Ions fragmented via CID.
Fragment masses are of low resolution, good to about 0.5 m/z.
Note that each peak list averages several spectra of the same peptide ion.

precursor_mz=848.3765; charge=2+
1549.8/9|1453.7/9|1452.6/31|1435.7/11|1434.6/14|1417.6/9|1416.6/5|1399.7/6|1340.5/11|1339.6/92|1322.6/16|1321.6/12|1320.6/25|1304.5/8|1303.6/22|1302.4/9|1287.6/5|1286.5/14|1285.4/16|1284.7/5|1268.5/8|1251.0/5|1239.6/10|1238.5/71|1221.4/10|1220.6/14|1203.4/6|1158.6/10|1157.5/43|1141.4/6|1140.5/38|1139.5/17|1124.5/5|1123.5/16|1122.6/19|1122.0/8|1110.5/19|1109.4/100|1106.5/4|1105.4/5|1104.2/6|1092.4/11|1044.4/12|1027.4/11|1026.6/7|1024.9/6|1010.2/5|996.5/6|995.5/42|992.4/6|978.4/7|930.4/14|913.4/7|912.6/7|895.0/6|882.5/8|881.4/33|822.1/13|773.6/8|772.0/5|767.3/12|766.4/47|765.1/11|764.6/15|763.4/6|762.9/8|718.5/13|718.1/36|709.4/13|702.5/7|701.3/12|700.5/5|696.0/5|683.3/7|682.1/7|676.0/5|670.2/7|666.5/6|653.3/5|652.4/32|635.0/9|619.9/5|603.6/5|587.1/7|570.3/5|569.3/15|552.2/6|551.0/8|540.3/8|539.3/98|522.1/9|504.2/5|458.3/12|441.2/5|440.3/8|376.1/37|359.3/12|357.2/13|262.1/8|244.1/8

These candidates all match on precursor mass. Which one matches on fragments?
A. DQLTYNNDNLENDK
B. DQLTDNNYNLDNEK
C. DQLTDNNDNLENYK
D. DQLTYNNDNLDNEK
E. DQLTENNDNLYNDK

Best fit: E

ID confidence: 0.99
Fragment matches: 262.1 [y2], 357.2 [b3], 376.1 [y3], 440.3 [b4-H2O], 458.3 [b4], 539.3 [y4], 540.3 [y4 iso1], 569.3 [b5-H2O], 619.9 [y10²⁺], 652.4 [y5], 653.3 [y5 iso1], 683.3 [b6-H2O], 701.3 [b6], 766.4 [y6], 767.3 [y6 iso1], 881.4 [y7], 882.5 [y7 iso1], 913.4 [b8-NH3], 930.4 [b8], 978.4 [y8-NH3], 995.5 [y8], 996.5 [y8 iso1], 1027.4 [b9-NH3], 1044.4 [b9], 1092.4 [y9-NH3], 1109.4 [y9], 1110.5 [y9 iso1], 1139.5 [b10-H2O], 1140.5 [b10-NH3], 1141.4 [b10-NH3 iso1], 1157.5 [b10], 1158.6 [b10 iso1], 1220.6 [y10-H2O], 1221.4 [y10-H2O iso1], 1238.5 [y10], 1239.6 [y10 iso1], 1303.6 [b11-NH3], 1304.5 [b11-NH3 iso1], 1320.6 [b11], 1322.6 [y11-NH3], 1339.6 [y11], 1340.5 [y11 iso1], 1416.6 [b12-H2O], 1417.6 [b12-NH3], 1434.6 [b12], 1435.7 [b12 iso1], 1452.6 [y12], 1453.7 [y12 iso1], 1549.8 [b13]